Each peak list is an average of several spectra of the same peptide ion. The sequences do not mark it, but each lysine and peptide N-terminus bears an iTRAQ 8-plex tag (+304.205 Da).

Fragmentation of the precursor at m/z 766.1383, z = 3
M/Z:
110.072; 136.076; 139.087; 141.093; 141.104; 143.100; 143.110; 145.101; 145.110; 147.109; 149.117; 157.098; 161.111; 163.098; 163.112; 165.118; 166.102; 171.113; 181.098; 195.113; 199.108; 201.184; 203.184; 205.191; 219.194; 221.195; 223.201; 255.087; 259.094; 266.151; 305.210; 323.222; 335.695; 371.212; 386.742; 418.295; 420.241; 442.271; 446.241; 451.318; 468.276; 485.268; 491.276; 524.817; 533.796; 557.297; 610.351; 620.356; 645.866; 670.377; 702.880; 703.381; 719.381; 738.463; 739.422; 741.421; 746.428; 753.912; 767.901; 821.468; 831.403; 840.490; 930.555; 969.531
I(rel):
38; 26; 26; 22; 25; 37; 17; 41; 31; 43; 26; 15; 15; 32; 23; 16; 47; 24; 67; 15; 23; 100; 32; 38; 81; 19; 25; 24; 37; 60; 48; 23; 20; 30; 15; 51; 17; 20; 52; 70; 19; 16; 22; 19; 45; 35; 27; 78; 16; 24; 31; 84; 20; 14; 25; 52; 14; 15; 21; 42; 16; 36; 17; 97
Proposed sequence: IVGDGIAIKPTGN[Deamidated]K
Reliability: probable
Molecular formula: C82[13C]21H178N25[15N]3O29
Intensity explained: 12%
Assigned peaks: 451.318: y1 | 821.468: y5 | 418.295: b1 | 746.428: b5 | 930.555: b7 | 738.463: b9 2+ | 305.210: cleaved tag

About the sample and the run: The sample was prepared from Escherichia coli. Fragmented using HCD.